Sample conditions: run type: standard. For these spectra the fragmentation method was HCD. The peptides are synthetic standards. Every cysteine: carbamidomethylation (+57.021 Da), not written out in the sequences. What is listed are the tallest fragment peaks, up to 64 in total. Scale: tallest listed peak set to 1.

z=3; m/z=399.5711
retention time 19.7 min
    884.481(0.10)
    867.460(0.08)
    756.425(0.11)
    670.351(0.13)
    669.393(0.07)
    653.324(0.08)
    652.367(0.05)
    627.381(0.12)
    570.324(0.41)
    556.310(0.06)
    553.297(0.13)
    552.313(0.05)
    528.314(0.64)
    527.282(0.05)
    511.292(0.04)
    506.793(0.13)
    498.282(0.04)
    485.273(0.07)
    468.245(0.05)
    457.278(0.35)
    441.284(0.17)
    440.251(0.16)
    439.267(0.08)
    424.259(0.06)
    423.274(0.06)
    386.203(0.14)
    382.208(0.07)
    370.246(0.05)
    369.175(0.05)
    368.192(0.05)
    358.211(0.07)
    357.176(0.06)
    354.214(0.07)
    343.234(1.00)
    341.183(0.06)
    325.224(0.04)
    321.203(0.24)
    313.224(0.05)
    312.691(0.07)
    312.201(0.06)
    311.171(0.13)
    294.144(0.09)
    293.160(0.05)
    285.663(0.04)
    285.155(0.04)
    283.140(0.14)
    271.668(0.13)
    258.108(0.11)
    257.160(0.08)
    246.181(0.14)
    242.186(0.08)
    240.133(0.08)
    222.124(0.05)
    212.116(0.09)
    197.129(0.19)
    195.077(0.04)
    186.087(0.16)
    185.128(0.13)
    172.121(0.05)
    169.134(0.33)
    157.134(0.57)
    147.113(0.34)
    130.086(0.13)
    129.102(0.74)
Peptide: ALKQEVANPVK, probability 0.99
Molecular formula: C53H93N15O16; Explained intensity: 84%; Measured neutral mass: 1195.691 Da; Order not fixed by the main ion series: A1-L2
Fragment matches: 129.102 y(1)-H2O; 130.086 y(1)-NH3; 147.113 y(1); 157.134 a(2); 169.134 int. PV-CO; 172.121 y(3)++; 185.128 b(2); 186.087 int. AN; 197.129 int. PV; 242.186 int. LK; 246.181 y(2); 257.160 int. KQ; 258.108 int. QE; 283.140 int. ANP; 285.155 int. VAN; 285.663 b(5)++; 311.171 int. NPV; 313.224 b(3); 325.224 y(3)-H2O; 343.234 y(3); 357.176 int. QEV; 368.192 int. KQE-H2O; 370.246 int. LKQ; 382.208 int. VANP; 386.203 int. KQE; 423.274 b(4)-H2O; 424.259 b(4)-NH3; 439.267 y(4)-H2O; 440.251 y(4)-NH3; 441.284 b(4); 457.278 y(4); 485.273 int. KQEV; 498.282 y(9)-NH3++; 506.793 y(9)++; 511.292 y(5)-NH3; 528.314 y(5); 552.313 b(5)-H2O; 553.297 b(5)-NH3; 570.324 b(5); 627.381 y(6); 652.367 b(6)-NH3; 669.393 b(6); 756.425 y(7); 867.460 y(8)-NH3; 884.481 y(8)